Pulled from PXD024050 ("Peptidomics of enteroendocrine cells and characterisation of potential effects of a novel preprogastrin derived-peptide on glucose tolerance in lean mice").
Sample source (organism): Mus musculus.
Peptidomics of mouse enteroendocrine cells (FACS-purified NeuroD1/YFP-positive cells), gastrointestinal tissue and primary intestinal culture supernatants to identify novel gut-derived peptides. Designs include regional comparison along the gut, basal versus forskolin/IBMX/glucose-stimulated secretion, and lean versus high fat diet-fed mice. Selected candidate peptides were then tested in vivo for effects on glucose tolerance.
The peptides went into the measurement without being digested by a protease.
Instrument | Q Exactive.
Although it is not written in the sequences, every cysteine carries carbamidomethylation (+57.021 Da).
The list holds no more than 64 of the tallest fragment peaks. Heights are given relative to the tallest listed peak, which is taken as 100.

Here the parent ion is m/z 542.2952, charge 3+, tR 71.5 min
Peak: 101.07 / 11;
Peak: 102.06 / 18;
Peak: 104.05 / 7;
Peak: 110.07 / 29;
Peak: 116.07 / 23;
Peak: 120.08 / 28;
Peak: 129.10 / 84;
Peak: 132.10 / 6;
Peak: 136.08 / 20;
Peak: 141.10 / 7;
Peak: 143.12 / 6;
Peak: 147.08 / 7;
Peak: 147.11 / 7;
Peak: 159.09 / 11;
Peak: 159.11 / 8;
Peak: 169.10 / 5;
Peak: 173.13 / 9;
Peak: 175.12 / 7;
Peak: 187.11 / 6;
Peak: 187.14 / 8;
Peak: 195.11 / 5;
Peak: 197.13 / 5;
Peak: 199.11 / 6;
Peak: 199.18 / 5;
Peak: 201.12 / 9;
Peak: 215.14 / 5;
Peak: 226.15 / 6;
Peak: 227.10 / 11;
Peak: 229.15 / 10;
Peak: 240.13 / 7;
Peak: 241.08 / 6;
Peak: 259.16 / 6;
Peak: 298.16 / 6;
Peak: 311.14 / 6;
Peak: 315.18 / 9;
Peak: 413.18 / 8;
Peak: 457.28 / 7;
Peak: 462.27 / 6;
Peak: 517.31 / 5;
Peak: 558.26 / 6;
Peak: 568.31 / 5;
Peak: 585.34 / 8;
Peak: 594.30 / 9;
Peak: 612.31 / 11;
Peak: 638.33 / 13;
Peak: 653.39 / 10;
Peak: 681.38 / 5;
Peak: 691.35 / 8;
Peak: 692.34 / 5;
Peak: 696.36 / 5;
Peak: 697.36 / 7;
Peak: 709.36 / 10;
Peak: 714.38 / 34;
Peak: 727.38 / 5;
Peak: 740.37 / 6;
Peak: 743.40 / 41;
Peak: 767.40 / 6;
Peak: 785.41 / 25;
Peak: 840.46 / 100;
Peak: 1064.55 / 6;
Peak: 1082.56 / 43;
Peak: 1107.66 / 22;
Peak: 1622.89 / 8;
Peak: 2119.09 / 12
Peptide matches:
* KSQLQEAPPEWKAL - near certain, 99%
Chemical formula: C74H117N19O22 | Calculated monoisotopic mass: 1623.8621 Da | Precursor error: +1.1 ppm | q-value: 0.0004 | From protein: Fibrinogen alpha chain (Fga, E9PV24) | Taxon: Mus musculus | Order taken from the database: K1-L4, P9-E10, W11-A13
Fragment assignments: 132.10 = y1 +L; 517.31 = y4 +WKA; 259.16 = y4^2; 743.40 = y6 +PE; 840.46 = y7 +P; 457.28 = b4; 585.34 = b5 +Q; 714.38 = b6 +E; 785.41 = b7 +A; 740.37 = y13-17^2; 199.11 = b2-17; 568.31 = b5-17; 696.36 = b6-18; 697.36 = b6-17; 767.40 = b7-18; 413.18 = int PEW; 638.33 = int PPEWK; 709.36 = int PPEWKA; 101.07 = Q immonium; 102.06 = E immonium; 159.09 = W immonium